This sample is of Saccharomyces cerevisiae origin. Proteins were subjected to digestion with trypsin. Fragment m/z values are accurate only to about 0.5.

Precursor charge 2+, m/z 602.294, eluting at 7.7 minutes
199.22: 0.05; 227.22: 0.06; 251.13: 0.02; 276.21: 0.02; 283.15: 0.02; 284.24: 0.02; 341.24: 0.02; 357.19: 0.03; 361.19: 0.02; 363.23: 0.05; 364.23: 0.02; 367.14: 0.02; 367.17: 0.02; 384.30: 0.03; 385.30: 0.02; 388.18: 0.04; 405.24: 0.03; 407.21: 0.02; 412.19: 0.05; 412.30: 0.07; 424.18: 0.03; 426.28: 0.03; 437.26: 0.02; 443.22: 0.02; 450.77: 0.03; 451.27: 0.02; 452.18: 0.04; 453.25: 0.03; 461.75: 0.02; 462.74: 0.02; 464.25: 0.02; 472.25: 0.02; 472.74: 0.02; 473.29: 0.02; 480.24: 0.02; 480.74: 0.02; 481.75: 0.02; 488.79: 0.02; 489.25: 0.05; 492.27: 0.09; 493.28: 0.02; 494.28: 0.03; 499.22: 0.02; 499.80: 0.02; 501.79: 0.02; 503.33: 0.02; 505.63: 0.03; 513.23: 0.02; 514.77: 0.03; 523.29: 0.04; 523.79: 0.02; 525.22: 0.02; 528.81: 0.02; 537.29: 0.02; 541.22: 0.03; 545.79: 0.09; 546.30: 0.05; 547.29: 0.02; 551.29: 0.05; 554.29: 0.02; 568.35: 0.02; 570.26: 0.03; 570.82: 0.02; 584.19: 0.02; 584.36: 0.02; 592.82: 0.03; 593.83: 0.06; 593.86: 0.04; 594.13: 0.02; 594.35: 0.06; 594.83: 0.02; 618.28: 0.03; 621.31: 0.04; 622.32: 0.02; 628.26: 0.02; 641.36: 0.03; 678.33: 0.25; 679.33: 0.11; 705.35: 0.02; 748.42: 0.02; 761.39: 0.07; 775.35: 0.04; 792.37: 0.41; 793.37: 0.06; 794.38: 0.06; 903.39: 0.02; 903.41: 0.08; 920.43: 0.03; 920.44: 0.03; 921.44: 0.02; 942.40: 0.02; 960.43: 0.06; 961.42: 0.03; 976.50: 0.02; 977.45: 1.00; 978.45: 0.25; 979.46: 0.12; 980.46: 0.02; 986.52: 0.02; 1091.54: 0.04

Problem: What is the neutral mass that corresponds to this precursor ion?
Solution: Take the m/z, subtract 1.00728, multiply what remains by 2, and you get 1202.573 Da.

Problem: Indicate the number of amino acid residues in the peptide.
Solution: 11 residues.

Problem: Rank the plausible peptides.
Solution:
1) LIGQNGEESEK [secure, 99%]

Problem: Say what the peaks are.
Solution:
ion	m/z
y9+	977.45
y7+	792.37
y9+ M+1	978.45
y6+	678.33
y6+ M+1	679.33
y4+	492.27
y10++	545.79
y8-NH3+	903.41
b4+	412.30
b2+	227.22
y7+ M+1	793.37
y9-NH3+	960.43
y3+	363.23
a2+	199.22
y7-NH3+	775.35
y5+	621.31
y9-NH3+ M+1	961.42
y8+	920.43
a4+	384.30
y4+ M+1	493.28
y2+	276.21
y5+ M+1	622.32

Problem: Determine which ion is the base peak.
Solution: m/z 977.45, ion y9+, the last 9 residues (GQNGEESEK), charge 1+.